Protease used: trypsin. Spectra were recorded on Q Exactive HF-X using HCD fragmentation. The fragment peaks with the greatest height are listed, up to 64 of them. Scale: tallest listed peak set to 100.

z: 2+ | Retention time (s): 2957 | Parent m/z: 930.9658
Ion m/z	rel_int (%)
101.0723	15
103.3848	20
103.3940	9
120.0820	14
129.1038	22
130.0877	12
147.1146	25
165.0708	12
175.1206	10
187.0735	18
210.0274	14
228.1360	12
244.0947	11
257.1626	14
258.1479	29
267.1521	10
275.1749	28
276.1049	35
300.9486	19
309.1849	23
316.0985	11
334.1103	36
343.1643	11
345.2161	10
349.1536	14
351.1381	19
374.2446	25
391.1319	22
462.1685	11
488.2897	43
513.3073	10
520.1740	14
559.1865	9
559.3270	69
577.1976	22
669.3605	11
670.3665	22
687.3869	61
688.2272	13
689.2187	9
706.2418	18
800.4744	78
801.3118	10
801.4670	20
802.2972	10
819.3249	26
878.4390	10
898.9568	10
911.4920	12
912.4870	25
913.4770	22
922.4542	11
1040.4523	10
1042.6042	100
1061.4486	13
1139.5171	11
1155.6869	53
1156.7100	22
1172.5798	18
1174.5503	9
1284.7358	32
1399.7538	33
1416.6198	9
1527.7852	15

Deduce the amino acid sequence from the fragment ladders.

A precursor at m/z 930.9658 with charge 2+ means a neutral mass of 1859.917 Da.

For the y series, read from the C-terminus and start from water plus a proton (19.018):
y1 147.1146: +128.0968 = K
y2 275.1749: +128.0603 = Q
y3 374.2446: +99.0697 = V
y4 488.2897: +114.0451 = N
y5 559.3270: +71.0373 = A
y6 687.3869: +128.0599 = Q
y7 800.4744: +113.0875 = L/I
y9 1042.6042: +242.1298 = a gap that may be E + L/I, or K + N (this step gives no order)
y10 1155.6869: +113.0827 = L/I
y11 1284.7358: +129.0489 = E
y12 1399.7538: +115.0180 = D
Spacing between the final y ion and MH+: 461.17 = unidentified residues

Reading the b ions from the N-terminus, with a proton (1.007) as the start:
b ion 187.0735: +186.0662 = a gap that may be W, or A + D, or E + G (this step gives no order)
b ion 334.1103: +147.0368 = M(+15.99)
b ion 462.1685: +128.0582 = Q
b ion 577.1976: +115.0291 = D
b ion 706.2418: +129.0442 = E
b ion 819.3249: +113.0831 = L/I
b ion 1061.4486: +242.1237 = a gap that may be E + L/I, or K + N (this step gives no order)
b ion 1174.5503: +113.1017 = L/I

These singly charged ions give only part of the sequence: (186.0662 Da)M[Oxidation]QDEL(242.1237 Da)LQANVQK. L stands for leucine or isoleucine, which have the same mass.

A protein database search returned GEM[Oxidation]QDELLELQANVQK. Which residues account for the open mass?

The gap of 186.0662 is GE, calculated 186.064.
The gap of 242.1237 is LE, calculated 242.127.
Peptide mass: 1859.893 Da (calculated).

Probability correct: 0.99
Interpreted peaks: 101.0723 is immonium Q; 129.1038 is y1-H2O; 130.0877 is y1-NH3; 147.1146 is y1; 187.0735 is b2; 228.1360 is internal VQ; 244.0947 is internal QD; 257.1626 is y2-H2O; 258.1479 is y2-NH3; 275.1749 is y2; 276.1049 is internal M[Oxidation]Q; 316.0985 is b3-H2O; 334.1103 is b3; 374.2446 is y3; 391.1319 is internal M[Oxidation]QD; 462.1685 is b4; 488.2897 is y4; 520.1740 is internal EM[Oxidation]QD; 559.1865 is b5-H2O; 559.3270 is y5; 577.1976 is b5; 670.3665 is y6-NH3; 687.3869 is y6; 688.2272 is b6-H2O; 689.2187 is b6-NH3; 706.2418 is b6; 800.4744 is y7; 801.3118 is b7-H2O; 802.2972 is b7-NH3; 819.3249 is b7; 911.4920 is y8-H2O; 912.4870 is y8-NH3; 922.4542 is precursor-NH3^2; 1042.6042 is y9; 1061.4486 is b9; 1155.6869 is y10; 1174.5503 is b10; 1284.7358 is y11; 1399.7538 is y12